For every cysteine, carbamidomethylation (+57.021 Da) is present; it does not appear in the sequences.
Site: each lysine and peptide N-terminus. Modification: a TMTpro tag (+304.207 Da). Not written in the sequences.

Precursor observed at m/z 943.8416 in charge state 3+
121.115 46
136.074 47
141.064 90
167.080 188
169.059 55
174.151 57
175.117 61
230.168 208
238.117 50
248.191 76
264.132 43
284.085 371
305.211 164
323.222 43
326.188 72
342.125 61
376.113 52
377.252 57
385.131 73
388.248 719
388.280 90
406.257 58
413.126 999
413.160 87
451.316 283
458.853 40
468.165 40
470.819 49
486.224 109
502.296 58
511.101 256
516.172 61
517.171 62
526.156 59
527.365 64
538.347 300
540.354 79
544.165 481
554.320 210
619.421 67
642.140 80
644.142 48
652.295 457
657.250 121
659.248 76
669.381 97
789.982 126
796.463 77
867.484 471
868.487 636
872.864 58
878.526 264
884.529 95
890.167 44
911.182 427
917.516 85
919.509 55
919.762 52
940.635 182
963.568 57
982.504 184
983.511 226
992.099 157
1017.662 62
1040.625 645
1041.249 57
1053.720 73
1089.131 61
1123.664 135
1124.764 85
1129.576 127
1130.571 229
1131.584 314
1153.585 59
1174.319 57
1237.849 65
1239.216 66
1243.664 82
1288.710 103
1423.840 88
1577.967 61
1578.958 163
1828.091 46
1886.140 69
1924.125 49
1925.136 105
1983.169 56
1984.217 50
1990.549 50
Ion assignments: 451.316 [y1 +K], 940.635 [y3 +GK], 470.819 [y3(2+)], 1053.720 [y4 +L], 527.365 [y4(2+)], 1124.764 [y5 +A], 1237.849 [y6 +I], 619.421 [y6(2+)], 1578.958 [y9 +PED], 789.982 [y9(2+)], 1886.140 [y12 +PPI], 992.099 [y13(2+) +P], 1040.625 [y14(2+) +P], 486.224 [b1 +T(ph)], 1123.664 [y16-H3PO4(2+)], 652.295 [b3-H3PO4], 1153.585 [b8-H3PO4], 911.182 [precursor-H3PO4(3+)], 342.125 [internal-PED], 502.296 [internal-PPPPI], 305.211 [cleaved tag]
Best candidate: T(ph)PS(ph)PPPPIPEDIALGKK (very high, 99%)
Mods: phosphorylation on T1 and phosphorylation on S3; Precursor error: -10.0 ppm; Matched intensity: 27%; Bond coverage: 10 of 16; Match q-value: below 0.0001; Protein match: Zinc finger CCCH domain-containing protein 13 (ZC3H13, Q5T200); Taxon: Homo sapiens; Observed mass: 2828.503 Da; Order not fixed by the main ion series: P2-S3, P6-I8, P9-D11, G15-K16

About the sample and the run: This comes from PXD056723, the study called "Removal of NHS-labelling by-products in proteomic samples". The study covers Homo sapiens and Bos taurus. The study develops a post-labelling treatment to reverse over-labelling of serine, threonine and tyrosine residues by NHS-ester isobaric (TMT) reagents, aiming to improve identification and quantitation. A BSA/casein digest was treated with methanol, ammonium hydroxide, hydroxylamine or methylamine, and TMTpro-labelled Expi293 human cell peptides were quenched with Tris, hydroxylamine or methylamine, then pooled and phospho-enriched to test compatibility with phosphopeptides. Sample conditions: strain: Expi293; material: cell line tryptic peptides; treatment: pooled quench conditions; extract: phosphopeptide enriched (Zr IMAC); pooled channels: Tris, hydroxylamine, methylamine quench. Digestion: trypsin. Precursors were fragmented using HCD; instrument: Orbitrap Ascend.